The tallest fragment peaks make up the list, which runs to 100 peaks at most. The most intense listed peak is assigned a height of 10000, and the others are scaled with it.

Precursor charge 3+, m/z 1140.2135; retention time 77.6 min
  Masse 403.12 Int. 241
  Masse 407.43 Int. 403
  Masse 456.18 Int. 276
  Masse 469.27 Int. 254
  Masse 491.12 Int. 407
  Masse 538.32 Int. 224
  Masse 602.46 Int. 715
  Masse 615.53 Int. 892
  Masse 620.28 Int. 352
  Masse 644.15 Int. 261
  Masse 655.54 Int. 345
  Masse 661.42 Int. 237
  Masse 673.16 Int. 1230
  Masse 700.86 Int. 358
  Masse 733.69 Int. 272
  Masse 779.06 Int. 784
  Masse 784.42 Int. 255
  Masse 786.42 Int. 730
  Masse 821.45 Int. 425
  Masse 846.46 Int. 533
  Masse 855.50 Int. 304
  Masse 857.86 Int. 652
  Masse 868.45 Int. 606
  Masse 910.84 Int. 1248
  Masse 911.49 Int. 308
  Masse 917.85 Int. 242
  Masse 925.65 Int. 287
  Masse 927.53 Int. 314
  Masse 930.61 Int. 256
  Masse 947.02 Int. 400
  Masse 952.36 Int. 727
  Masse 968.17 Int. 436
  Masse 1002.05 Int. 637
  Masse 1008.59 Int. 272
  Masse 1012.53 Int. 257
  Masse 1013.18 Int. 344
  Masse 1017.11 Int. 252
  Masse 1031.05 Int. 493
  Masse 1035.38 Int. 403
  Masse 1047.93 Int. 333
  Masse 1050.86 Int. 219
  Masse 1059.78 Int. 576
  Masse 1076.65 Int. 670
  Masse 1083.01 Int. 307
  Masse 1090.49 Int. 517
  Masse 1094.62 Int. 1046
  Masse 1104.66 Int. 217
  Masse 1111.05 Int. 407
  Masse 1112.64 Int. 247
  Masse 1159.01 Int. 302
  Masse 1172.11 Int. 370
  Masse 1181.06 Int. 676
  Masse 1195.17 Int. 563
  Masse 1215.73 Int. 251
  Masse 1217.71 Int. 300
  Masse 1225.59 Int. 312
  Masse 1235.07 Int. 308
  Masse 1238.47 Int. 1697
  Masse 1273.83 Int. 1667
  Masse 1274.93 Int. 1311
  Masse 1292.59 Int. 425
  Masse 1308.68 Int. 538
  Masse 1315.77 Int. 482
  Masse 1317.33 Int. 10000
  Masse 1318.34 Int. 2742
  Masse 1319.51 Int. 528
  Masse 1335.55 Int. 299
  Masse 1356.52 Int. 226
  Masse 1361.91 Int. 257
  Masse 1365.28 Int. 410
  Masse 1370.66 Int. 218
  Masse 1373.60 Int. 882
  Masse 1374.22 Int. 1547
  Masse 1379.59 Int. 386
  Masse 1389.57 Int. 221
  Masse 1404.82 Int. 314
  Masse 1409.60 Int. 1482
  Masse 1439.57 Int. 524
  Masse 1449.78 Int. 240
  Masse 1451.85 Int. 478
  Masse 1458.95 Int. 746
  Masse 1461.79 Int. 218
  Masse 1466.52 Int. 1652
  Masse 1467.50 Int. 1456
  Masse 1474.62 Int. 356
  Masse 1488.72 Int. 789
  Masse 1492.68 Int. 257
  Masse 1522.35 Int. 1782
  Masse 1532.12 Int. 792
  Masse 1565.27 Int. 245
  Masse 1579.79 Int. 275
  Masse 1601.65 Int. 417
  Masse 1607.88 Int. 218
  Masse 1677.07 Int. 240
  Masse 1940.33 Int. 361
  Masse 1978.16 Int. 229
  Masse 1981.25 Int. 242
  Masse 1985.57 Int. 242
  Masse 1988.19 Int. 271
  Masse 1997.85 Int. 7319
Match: (+26.02)-TGSSQDALSADEIDALFDVLDRENTGSIPAER
Confidence in the match: low, 40%
Ions assigned: 615.53 is y11++ | 1002.05 is y18++ | 1273.83 is y23++ | 1317.33 is y24++ | 1373.60 is y25++ | 1409.60 is y26++ | 1466.52 is y27++ | 602.46 is b6 | 786.42 is b8 | 469.27 is b5-H2O | 855.50 is b9-H2O | 673.16 is b7 or y12++ | 1238.47 is y22++ or b23++

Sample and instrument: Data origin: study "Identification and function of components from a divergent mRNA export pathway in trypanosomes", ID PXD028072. Sample organism: Trypanosoma cruzi Dm28c. The study looks for protein interactors of the mRNA export factors TcSub2 and TceIF4AIII in Trypanosoma cruzi, to find new parts of the trypanosome mRNA maturation and export machinery. Each bait purification is paired with a wild-type control purification. The sample: strain: Dm28c; genotype: wild type. Digest: trypsin. The mass spectrometer was LTQ Orbitrap XL ETD. Fragments were measured at unit resolution, so match them within 0.5 m/z.